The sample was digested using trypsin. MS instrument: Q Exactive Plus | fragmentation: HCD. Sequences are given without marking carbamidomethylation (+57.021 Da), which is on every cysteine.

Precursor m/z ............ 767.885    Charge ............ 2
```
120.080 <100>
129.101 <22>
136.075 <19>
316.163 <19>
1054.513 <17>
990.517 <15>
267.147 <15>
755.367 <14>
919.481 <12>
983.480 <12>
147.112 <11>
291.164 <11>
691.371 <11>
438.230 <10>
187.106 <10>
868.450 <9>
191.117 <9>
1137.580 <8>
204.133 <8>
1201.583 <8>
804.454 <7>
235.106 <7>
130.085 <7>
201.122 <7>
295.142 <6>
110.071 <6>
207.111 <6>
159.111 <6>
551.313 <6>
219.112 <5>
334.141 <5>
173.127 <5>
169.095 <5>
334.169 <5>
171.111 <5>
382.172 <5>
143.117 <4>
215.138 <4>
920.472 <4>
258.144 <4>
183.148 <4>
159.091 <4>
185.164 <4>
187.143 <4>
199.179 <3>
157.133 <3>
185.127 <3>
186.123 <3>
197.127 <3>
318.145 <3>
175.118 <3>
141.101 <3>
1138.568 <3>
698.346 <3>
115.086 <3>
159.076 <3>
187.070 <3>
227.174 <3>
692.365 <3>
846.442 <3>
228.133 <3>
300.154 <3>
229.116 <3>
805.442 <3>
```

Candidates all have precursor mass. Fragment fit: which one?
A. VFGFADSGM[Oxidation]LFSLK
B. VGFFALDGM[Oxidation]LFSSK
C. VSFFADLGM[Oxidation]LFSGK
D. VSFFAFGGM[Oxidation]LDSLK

Answer: C
The number of matched b and y ions is 1 for A, 1 for B, 12 for C and 5 for D.

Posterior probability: 99%
Explained peaks: immonium F at 120.080; y_1-H2O at 129.101; y_1-NH3 at 130.085; internal LG-CO at 143.117; y_1 at 147.112; internal AD-CO at 159.076; a_2 at 159.111; b_2-H2O at 169.095; internal LG at 171.111; y_2-H2O at 186.123; internal AD at 187.070; b_2 at 187.106; internal FA-CO at 191.117; internal DL-CO at 201.122; y_2 at 204.133; internal SF-CO at 207.111; internal FA at 219.112; internal DL at 229.116; internal SF at 235.106; internal FF-CO at 267.147; y_3 at 291.164; internal FF at 295.142; internal ADL at 300.154; b_3-H2O at 316.163; internal LGM[Oxidation] at 318.145; internal SFF at 382.172; y_4 at 438.230; y_5 at 551.313; y_7-CH4SO at 691.371; y_6 at 698.346; y_7 at 755.367; y_8-CH4SO at 804.454; y_8 at 868.450; y_9-CH4SO at 919.481; y_9 at 983.480; y_10-CH4SO at 990.517; y_10 at 1054.513; y_11-CH4SO at 1137.580; y_11 at 1201.583